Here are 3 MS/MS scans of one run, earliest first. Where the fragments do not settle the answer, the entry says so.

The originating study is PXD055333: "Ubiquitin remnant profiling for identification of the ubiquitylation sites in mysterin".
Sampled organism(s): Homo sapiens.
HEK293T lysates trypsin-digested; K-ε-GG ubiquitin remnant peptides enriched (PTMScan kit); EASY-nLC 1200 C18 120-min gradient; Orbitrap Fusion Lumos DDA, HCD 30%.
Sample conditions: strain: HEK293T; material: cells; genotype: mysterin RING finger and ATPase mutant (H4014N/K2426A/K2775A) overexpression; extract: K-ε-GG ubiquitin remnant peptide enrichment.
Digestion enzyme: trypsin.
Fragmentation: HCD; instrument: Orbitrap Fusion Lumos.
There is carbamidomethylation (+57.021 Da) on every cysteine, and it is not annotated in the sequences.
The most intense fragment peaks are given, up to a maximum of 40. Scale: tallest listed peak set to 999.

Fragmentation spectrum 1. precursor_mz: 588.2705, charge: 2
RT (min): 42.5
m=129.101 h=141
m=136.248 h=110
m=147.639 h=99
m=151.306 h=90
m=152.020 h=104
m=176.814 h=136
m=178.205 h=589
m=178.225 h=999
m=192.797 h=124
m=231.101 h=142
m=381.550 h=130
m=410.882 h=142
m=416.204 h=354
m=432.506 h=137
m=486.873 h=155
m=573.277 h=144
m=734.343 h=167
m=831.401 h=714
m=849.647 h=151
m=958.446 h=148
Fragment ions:
y6 734.343
y7 831.401
y7²⁺ 416.204
y1-H2O 129.101
y4-NH3 573.277
Hits:
#1 GGETPGSEQWK (confidence 0.60)

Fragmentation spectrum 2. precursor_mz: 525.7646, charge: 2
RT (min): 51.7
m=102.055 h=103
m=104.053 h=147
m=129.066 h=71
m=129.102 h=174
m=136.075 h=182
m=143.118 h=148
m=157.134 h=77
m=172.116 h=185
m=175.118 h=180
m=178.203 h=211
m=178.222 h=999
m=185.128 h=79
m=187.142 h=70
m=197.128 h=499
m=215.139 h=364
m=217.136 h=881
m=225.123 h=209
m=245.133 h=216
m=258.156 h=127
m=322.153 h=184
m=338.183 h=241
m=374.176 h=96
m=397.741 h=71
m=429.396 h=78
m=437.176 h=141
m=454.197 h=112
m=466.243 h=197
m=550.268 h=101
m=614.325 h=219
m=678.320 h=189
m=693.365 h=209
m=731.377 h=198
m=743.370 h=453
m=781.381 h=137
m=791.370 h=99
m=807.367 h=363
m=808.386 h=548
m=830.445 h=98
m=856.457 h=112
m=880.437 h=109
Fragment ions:
y1 175.118
y2 338.183
y3 466.243
y5 693.365
y6 808.386
y6-NH3 791.370
b2-H2O 225.123
b4-H2O 454.197
a1 102.055
a2 215.139
imm Y 136.075
Hits:
#1 ELDNLQYR (confidence 0.90)

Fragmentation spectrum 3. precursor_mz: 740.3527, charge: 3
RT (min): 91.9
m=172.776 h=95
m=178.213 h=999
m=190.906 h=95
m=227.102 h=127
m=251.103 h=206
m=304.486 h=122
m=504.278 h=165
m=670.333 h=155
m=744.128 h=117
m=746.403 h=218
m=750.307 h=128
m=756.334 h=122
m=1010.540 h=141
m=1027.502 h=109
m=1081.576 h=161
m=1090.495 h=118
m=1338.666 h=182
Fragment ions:
y8 1010.540
y9 1081.576
y11 1338.666
b7-H2O 750.307
Hits:
#1 HDELADSLPCAEGEFIFLR (confidence 0.60)